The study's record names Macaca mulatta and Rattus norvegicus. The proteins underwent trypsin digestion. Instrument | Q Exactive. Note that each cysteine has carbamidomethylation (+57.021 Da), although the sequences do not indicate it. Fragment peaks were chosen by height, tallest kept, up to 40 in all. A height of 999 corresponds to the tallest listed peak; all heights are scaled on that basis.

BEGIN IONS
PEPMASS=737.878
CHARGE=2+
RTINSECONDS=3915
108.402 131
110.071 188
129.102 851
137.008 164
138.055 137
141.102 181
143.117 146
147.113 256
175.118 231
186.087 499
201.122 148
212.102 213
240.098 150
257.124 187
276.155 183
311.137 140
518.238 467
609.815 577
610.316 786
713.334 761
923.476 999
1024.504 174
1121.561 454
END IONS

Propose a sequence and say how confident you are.
ANAPPTPLPMHSNK [99%]

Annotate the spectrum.
110.071 imm. H; 129.102 y1-H2O; 147.113 y1; 186.087 b2; 240.098 b3-NH3; 257.124 b3; 609.815 y11 2+; 610.316 y11 2+ iso1; 713.334 y6; 923.476 y8; 1024.504 y9; 1121.561 y10